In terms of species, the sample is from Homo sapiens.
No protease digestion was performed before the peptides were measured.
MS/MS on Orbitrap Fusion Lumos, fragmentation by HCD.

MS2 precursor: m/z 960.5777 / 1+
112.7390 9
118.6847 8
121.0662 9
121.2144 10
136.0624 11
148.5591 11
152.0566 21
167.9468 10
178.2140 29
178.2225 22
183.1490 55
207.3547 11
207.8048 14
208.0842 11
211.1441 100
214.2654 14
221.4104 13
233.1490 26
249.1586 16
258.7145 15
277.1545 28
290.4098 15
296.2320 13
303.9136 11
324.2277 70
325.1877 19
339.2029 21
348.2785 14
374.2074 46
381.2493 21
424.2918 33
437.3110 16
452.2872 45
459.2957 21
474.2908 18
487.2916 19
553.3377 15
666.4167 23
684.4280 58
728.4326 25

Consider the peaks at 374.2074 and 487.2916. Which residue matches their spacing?
The gap equals 113.0842 and corresponds to leucine or isoleucine (L/I), which has a residue mass of 113.0841.

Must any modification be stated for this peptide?
The answer is no.

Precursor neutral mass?
959.570 Da, which is the difference m/z − 1.00728 multiplied by 1.

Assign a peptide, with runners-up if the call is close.
IYPLLGATL (99%)

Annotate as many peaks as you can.
y2 233.1490, y5 474.2908, y7 684.4280, b2 277.1545, b3 374.2074, b4 487.2916, b7 728.4326, y7-H2O 666.4167, a2 249.1586, a4 459.2957, internal PLL 324.2277, internal PLLG 381.2493, internal PLLGA 452.2872, internal PLLGAT 553.3377

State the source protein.
RNA N(6)-adenosine-methyltransferase METTL16 (METTL16, Q86W50), residues 116 to 124.

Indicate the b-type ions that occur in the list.
b2, b3, b4 and b7.